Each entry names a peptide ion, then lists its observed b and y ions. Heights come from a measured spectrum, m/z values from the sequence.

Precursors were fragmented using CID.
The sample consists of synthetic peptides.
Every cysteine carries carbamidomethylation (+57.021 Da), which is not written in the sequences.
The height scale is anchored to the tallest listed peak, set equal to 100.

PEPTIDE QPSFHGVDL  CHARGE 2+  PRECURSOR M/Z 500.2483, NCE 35
247.129 100 y2
377.188 2 b7²⁺
387.693 6 y7²⁺
403.219 6 y4
434.701 38 b8²⁺
436.219 2 y8²⁺
460.219 2 b4
540.278 5 y5
597.278 3 b5
687.346 6 y6
753.368 2 b7
774.378 3 y7
868.395 5 b8

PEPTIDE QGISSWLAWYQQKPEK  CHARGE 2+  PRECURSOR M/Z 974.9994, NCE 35
373.208 38 y3
501.303 12 y4
629.362 6 y5
645.846 6 y10²⁺
738.885 12 y11²⁺
757.420 38 y6
772.399 12 b7
782.401 12 y12²⁺
788.899 12 b13²⁺
825.917 25 y13²⁺
837.425 12 b14²⁺
843.436 19 b8
882.459 38 y14²⁺
901.947 31 b15²⁺
910.970 100 y15²⁺
920.484 75 y7
1029.515 19 b9
1106.563 62 y8
1177.600 69 y9
1192.579 12 b10
1290.684 38 y10
1476.763 12 y11
1576.791 12 b13
1650.828 6 y13

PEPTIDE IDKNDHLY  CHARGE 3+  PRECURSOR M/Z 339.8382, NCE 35
182.081 8 y1
229.118 2 b2
295.165 4 y2
331.151 3 y5²⁺
362.175 5 b6²⁺
395.198 7 y6²⁺
418.717 11 b7²⁺
452.712 100 y7²⁺

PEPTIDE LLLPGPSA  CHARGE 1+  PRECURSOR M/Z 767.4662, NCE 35
274.140 8 y3
331.161 2 y4
428.214 100 y5
494.334 2 b5
541.298 15 y6
678.419 3 b7

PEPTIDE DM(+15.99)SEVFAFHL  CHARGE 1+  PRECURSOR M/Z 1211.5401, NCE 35
416.229 10 y3
479.144 2 b4
487.266 12 y4
578.213 2 b5
634.335 23 y5
725.281 4 b6
733.403 17 y6
796.318 19 b7
862.446 6 y7
943.387 34 b8
949.478 12 y8
1080.446 100 b9
1096.513 52 y9

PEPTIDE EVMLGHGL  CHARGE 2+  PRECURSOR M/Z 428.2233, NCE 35
229.118 5 b2
314.168 31 y6²⁺
326.182 3 y3
360.159 2 b3
362.676 3 b7²⁺
363.702 2 y7²⁺
383.204 100 y4
473.243 2 b4
496.288 40 y5
627.328 18 y6
724.345 1 b7

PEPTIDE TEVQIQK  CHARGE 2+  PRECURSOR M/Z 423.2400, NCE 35
147.113 6 y1
231.098 54 b2
275.171 3 y2
308.195 1 y5²⁺
330.166 9 b3
372.716 3 y6²⁺
388.255 11 y3
458.225 3 b4
516.314 16 y4
571.309 7 b5
615.382 100 y5
699.367 10 b6
744.425 3 y6

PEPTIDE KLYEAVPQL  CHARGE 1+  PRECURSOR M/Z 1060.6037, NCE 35
357.213 2 y3
405.250 2 b3
534.292 2 b4
605.329 3 b5
704.398 100 b6
801.451 2 b7
929.509 7 b8

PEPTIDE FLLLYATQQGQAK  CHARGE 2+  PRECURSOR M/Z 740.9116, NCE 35
218.150 4 y2
261.160 20 b2
330.177 2 y6²⁺
346.208 6 y3
374.244 36 b3
403.230 29 y4
487.328 22 b4
497.751 5 y9²⁺
531.289 29 y5
554.293 4 y10²⁺
610.835 25 y11²⁺
650.391 36 b5
659.347 30 y6
721.428 38 b6
760.395 58 y7
822.476 15 b7
831.432 87 y8
950.535 20 b8
994.495 100 y9
1078.593 25 b9
1107.579 30 y10
1135.615 11 b10
1220.663 12 y11
1263.673 18 b11
1334.710 15 b12